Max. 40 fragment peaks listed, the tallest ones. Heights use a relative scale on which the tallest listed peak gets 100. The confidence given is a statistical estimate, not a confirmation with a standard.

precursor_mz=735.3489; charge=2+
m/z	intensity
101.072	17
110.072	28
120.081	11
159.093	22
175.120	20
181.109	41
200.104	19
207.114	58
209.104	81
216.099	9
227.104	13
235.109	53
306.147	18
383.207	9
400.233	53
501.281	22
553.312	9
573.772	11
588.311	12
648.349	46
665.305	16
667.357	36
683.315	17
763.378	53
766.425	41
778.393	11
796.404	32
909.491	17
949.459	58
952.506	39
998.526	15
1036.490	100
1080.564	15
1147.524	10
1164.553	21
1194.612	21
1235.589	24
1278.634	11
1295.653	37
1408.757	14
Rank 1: SFAQSWDFTPGAR
Match confidence: 0.99
Competing matches: n/a
Modifications: none
Monoisotopic mass: 1468.6735 Da
Bond coverage: 9 of 12
From protein: WD40 repeat domain-containing protein (C3Y92_01870, A0A4P6HH29)
Neutral mass: 1468.683 Da
Stretches of unproven order: S1-F2, P10-A12
Fragment annotation: imm. Q 101.072, imm. F 120.081, imm. W 159.093, y1 175.120, int(AQ) 200.104, a2 207.114, int(QS) 216.099, b2 235.109, b3 306.147, y4-NH3 383.207, y4 400.233, y5 501.281, y10-H2O++ 573.772, y6 648.349, y12-NH3++ 683.315, y7 763.378, y8 949.459, y9 1036.490, y10-NH3 1147.524, y10 1164.553, y11 1235.589
Looks chimeric with: HAPEFTLITNQWVNSYKR, charge 3, m/z 735.39; its peaks: b2 209.104, y4 553.312, y5 667.357, y6 766.425, b7 796.404, b8 909.491, y7 952.506, y8 1080.564, y9 1194.612, y10 1295.653

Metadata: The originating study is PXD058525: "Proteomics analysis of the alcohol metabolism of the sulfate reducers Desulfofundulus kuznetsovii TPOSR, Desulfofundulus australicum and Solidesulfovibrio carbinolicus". Experimental condition: material: cells; genotype: wild type; treatment: electron donor: ethanol; dose: 20 mM; medium: sulfate basal medium with cobalt and vitamin B12; time: mid-exponential phase. Enzyme: trypsin. Spectra from Orbitrap Exploris 480, fragmentation method HCD.